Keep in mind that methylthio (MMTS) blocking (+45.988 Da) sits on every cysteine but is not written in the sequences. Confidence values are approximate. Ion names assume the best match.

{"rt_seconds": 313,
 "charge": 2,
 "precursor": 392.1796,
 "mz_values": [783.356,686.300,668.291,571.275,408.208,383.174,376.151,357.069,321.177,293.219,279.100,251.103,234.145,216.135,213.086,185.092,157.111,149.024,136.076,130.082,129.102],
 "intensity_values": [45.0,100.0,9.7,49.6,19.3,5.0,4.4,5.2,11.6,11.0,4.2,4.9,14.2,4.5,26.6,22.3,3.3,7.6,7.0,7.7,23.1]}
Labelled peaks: y_2 = 234.145, y_3 = 321.177, y_4 = 408.208, y_5 = 571.275, y_6 = 686.300, b_2 = 213.086, b_3 = 376.151, y_1-H2O = 129.102, y_2-H2O = 216.135, y_6-H2O = 668.291, a_2 = 185.092, p-H2O++ = 383.174, p = 783.356, internal YS = 251.103, internal DY = 279.100, immonium Y = 136.076
Shortlist:
1. PDYSSSK (99%)
Mods: none; Chemical formula: C33H50N8O14; Calculated monoisotopic mass: 782.3446 Da; Intensity explained: 91%; Bond coverage: 5 of 6; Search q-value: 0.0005; Termini: one end was not made by the enzyme; Stretches of unproven order: S6-K7

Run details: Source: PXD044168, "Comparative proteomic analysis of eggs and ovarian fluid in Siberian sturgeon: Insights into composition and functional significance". The material is from Acipenser baerii. Protease for the digest: trypsin. MS used: Orbitrap Exploris 480.